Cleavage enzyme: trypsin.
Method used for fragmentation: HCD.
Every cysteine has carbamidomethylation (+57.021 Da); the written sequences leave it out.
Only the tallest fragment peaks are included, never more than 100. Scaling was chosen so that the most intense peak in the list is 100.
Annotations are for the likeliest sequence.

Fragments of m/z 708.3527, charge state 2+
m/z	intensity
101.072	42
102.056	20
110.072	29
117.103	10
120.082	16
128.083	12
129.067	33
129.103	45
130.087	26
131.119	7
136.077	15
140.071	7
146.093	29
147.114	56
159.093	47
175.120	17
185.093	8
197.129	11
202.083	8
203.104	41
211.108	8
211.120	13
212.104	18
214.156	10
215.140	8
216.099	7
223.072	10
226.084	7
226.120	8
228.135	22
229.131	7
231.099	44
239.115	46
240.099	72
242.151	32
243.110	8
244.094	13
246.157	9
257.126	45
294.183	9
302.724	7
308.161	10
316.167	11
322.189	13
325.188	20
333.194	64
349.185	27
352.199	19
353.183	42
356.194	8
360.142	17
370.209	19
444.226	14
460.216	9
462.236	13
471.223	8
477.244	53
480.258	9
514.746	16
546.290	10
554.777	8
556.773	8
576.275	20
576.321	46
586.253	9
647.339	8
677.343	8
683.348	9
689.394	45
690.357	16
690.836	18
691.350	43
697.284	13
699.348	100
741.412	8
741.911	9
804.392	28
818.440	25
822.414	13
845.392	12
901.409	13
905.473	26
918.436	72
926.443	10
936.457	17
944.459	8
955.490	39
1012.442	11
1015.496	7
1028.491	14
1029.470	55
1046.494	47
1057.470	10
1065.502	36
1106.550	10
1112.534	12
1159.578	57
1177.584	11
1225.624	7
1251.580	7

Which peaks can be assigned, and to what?
y1 +K 147.114, y2 +W 333.194, y3 +Q(+0.98) 462.236, y4 +N 576.275, y6 +DL 804.392, y7 +N 918.436, y8 +Q 1046.494, y9 +I 1159.578, b2 +QQ 257.126, b3 +I 370.209, y1-H2O 129.103, y1-NH3 130.087, y2-NH3 316.167, y3-H2O 444.226, y7-NH3 901.409, y8-H2O 1028.491, y8-NH3 1029.470, y8-H2O++ 514.746, b2-H2O 239.115, b2-NH3 240.099, b3-H2O 352.199, b3-NH3 353.183, b4-H2O 480.258, b7-H2O 822.414, b8-H2O 936.457, b9-H2O 1065.502, b10-H2O 1251.580, a1 101.072, a2 229.131, prec-H2O++ 699.348, int QI-CO 214.156, int NQ(+0.98)-CO 216.099, int LN 228.135, int QI 242.151, int QN 243.110, int NQ(+0.98) 244.094, int IQN 356.194, int IQND 471.223, imm W 159.093

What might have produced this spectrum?
1. QQIQNDLNQ(+0.98)WK [0.99]

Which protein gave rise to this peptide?
Desmoplakin (DSP, P15924), residues 1858 to 1868.

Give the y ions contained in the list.
y1, y2, y3, y4, y6, y7, y8 and y9.

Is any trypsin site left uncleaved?
Zero.